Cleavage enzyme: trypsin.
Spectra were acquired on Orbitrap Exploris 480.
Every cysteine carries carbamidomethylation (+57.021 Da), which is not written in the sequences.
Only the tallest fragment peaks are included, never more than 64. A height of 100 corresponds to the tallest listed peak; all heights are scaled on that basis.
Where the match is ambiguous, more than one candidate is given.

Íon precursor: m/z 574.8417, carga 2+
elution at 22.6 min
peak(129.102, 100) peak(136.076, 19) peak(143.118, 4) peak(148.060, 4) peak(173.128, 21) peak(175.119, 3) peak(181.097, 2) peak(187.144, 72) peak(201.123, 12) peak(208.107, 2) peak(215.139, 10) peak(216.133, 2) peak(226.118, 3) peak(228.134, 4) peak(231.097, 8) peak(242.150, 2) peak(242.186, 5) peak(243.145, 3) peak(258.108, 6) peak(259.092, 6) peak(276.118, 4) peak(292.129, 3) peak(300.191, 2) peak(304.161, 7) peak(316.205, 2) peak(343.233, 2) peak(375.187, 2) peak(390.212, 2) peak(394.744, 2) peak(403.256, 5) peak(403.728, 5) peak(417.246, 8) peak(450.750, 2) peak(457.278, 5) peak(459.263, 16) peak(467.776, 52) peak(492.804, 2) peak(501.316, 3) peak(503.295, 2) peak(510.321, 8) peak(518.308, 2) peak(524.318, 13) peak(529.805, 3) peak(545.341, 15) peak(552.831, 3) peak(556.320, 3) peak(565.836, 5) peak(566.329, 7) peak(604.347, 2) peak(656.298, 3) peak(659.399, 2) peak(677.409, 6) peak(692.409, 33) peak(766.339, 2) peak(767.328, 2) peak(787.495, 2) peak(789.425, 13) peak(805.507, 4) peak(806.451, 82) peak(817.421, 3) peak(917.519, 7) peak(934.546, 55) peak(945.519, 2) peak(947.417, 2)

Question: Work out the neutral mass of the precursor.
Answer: 1147.669 Da, i.e. (m/z − 1.00728) × 2.

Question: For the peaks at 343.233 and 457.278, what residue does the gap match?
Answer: Observed difference: 114.045. Matching residue: asparagine (N). Residue mass: 114.043.

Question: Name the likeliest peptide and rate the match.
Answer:
- LTKNFIKER (confidence 98%)

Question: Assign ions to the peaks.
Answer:
ion	m/z
y1	175.119
y2	304.161
y4	545.341
y5	692.409
y6	806.451
y6++	403.728
y7	934.546
y7++	467.776
b2	215.139
b3	343.233
b4	457.278
b5	604.347
y6-NH3	789.425
y7-NH3	917.519
y7-NH3++	459.263
a2	187.144
prec-H2O++	565.836
prec-NH3++	566.329
IK internal	242.186
KN internal	243.145
KNF internal	390.212
KNFI internal	503.295

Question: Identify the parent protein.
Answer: TBC1 domain family member 22B (TBC1D22B, Q9NU19), residues 35 to 43.

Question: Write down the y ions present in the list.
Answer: y1, y2, y4, y5, y6 and y7.